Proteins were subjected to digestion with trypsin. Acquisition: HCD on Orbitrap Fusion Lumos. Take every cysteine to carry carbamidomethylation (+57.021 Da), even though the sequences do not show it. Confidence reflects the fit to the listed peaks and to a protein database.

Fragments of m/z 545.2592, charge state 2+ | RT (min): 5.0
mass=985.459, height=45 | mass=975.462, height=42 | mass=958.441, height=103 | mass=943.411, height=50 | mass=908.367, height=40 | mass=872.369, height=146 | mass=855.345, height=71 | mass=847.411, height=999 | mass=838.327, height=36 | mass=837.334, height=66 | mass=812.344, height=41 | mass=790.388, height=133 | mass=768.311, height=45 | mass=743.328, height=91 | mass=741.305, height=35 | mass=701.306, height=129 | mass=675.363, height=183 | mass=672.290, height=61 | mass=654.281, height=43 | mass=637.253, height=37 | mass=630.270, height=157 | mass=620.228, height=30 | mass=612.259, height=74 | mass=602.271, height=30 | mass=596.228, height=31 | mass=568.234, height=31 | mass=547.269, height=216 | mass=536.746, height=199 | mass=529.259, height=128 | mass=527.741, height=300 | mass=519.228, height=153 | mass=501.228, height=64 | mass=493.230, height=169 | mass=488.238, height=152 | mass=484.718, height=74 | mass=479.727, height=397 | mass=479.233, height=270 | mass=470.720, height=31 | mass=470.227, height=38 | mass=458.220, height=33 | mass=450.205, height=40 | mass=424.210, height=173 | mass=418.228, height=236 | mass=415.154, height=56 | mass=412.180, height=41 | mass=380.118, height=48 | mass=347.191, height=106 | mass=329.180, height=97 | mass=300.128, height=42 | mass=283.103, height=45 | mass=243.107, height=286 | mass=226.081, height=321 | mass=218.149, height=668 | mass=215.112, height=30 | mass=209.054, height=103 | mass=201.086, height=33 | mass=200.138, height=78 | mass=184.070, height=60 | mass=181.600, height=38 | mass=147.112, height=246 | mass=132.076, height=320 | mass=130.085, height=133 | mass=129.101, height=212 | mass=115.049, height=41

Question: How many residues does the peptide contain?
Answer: Its length is 10 residues.

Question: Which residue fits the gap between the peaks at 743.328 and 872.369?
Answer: The interval measures 129.041 and matches glutamate (E), residue mass 129.043.

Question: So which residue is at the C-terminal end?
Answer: The residue is lysine (K).

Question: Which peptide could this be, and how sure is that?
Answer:
1) NQGDKEAEAK [very high]

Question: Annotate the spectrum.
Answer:
- y1, 147.112
- y2, 218.149
- y3, 347.191
- y4, 418.228
- y5, 547.269
- y6, 675.363
- y7, 790.388
- y8, 847.411
- y8²⁺, 424.210
- y9, 975.462
- y9²⁺, 488.238
- b2, 243.107
- b3, 300.128
- b4, 415.154
- b6, 672.290
- b7, 743.328
- b8, 872.369
- b9, 943.411
- y1-H2O, 129.101
- y1-NH3, 130.085
- y2-H2O, 200.138
- y3-H2O, 329.180
- y5-H2O, 529.259
- y9-NH3, 958.441
- y9-H2O²⁺, 479.233
- y9-NH3²⁺, 479.727
- b2-NH3, 226.081
- b3-NH3, 283.103
- b6-H2O, 654.281
- b8-NH3, 855.345
- a2, 215.112
- parent-NH3²⁺, 536.746
- internal EA, 201.086
- internal KEAE, 458.220

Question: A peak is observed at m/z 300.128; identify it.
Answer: That peak, m/z 300.128, is b3: the first 3 residues (NQG), charge 1+.